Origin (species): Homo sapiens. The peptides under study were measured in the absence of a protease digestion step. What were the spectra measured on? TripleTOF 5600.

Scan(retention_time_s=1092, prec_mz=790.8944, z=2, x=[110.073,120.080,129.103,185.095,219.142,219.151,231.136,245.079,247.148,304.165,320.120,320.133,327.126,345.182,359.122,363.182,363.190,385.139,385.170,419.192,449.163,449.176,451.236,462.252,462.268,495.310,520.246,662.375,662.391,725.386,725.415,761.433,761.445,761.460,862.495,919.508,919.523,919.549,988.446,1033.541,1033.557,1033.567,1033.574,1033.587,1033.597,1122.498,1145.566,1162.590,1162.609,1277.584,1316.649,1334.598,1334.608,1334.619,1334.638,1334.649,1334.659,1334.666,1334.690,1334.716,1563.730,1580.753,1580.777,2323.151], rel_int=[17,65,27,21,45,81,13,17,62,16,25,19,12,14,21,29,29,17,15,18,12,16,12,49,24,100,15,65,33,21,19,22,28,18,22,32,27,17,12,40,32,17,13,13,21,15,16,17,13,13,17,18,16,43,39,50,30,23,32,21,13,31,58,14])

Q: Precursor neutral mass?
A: With 1.00728 as the proton mass, (m/z − 1.00728) × 2 = 1579.774 Da.

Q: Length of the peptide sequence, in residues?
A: Residue count: 15.

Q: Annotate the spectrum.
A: 363.190 [y(3) +DTK], 462.252 [y(4) +V], 662.375 [y(6) +SL], 761.445 [y(7) +V], 862.495 [y(8) +T], 919.508 [y(9) +G], 1033.557 [y(10) +N], 1162.590 [y(11) +E], 1334.638 [y(13) +GD], 247.148 [b(2) +VF], 304.165 [b(3) +G], 419.192 [b(4) +D], 129.103 [y(1)-H2O], 231.136 [y(2)-NH3], 345.182 [y(3)-H2O], 1145.566 [y(11)-NH3], 1316.649 [y(13)-H2O], 988.446 [b(10)-H2O], 219.151 [a(2)], 1580.777 [parent], 359.122 [DEN internal], 120.080 [Imm-F]

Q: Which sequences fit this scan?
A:
1) VFGDENGTVSLVDTK [99%]

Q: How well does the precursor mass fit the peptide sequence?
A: The theoretical m/z is 790.8938, which gives an error of +0.8 ppm.